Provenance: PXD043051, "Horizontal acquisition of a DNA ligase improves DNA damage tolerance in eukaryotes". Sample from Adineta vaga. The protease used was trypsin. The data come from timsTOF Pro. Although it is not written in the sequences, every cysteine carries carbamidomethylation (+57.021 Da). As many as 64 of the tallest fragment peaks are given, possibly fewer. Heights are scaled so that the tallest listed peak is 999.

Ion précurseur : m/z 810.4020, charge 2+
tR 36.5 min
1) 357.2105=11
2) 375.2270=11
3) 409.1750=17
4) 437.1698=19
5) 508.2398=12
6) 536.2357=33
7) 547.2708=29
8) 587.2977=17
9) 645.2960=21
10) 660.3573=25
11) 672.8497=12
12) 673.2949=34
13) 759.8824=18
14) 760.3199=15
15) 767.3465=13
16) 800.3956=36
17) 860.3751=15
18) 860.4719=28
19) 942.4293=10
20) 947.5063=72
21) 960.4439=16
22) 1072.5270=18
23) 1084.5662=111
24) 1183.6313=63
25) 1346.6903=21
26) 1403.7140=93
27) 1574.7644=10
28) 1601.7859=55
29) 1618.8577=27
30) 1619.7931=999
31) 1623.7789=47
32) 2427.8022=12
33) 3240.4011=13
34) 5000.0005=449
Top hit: TDGYVHSTVLGDEVK (prob. 99%)
PTMs: none | Chemical formula: C70H110N18O26 | Calculated monoisotopic mass: 1618.7839 Da | Mass error: +3.4 ppm | Bonds covered: 10 of 14 | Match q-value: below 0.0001
Assignments: y3-H2O 357.21; y3 375.23; a4 409.18; b4 437.17; a5 508.24; b5 536.24; y5 547.27; a6 645.30; y6 660.36; b6 673.29; y14²⁺ 759.88; b7 760.32; y8 860.47; b9-H2O 942.43; y9 947.51; b9 960.44; y10 1084.57; y11 1183.63; y12 1346.69; y13 1403.71; parent 1619.79